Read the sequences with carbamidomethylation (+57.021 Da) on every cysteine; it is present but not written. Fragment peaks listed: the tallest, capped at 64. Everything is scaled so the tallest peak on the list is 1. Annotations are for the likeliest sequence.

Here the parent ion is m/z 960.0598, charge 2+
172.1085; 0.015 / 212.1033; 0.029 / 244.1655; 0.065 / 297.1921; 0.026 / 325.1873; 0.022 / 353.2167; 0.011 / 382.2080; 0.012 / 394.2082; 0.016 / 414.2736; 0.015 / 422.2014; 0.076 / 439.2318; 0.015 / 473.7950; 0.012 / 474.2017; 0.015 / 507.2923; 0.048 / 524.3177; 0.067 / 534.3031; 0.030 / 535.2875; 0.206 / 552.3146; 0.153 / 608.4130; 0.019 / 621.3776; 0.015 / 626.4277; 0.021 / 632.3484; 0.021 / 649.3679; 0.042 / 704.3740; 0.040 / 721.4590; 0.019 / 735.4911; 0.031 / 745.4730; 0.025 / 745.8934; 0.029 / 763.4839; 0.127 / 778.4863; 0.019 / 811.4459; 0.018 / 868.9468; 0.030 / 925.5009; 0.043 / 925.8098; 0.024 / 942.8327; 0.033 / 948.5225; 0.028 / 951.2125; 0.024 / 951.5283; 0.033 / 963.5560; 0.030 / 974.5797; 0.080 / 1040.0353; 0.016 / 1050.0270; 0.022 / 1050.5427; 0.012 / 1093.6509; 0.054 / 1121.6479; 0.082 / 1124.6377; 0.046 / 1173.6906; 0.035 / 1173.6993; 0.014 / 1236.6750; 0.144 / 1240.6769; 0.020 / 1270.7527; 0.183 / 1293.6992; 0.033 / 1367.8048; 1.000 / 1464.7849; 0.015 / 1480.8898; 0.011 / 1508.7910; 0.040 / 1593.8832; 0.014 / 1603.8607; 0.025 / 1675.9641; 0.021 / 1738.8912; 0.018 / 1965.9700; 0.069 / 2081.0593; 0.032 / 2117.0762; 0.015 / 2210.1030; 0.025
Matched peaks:
ion	m/z
y15	1367.8048
b6-NH3	535.2875
y14	1270.7527
b6	552.3146
b5-NH3	422.2014
a6	524.3177
y2	244.1655
b7	649.3679
b6-H2O	534.3031
y11	963.5560
b3	212.1033
a4	297.1921
b4	325.1873
b19	1675.9641
y8	778.4863
y7	721.4590
b5	439.2318
y4	414.2736
y13	1173.6993
PGLN internal	382.2080
y16	1480.8898
Putative IDs:
1) GPGLNLPPPIGGAGPPLGLPK [0.99]
Molecular formula: C90H147N23O23 | Share of listed intensity explained: 58% | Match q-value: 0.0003 | Species: Homo sapiens

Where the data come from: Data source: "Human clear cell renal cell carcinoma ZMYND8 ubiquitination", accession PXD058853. Sample: Homo sapiens. Sample details: strain: HEK293T; material: cell lysate immunoprecipitate; genotype: overexpression of tagged ZMYND8, ubiquitin and SPOP. enzyme=trypsin. Mass spectrometer: LTQ Orbitrap Elite. Fragment m/z values are singly charged equivalents where a charge could be assigned, and as recorded otherwise.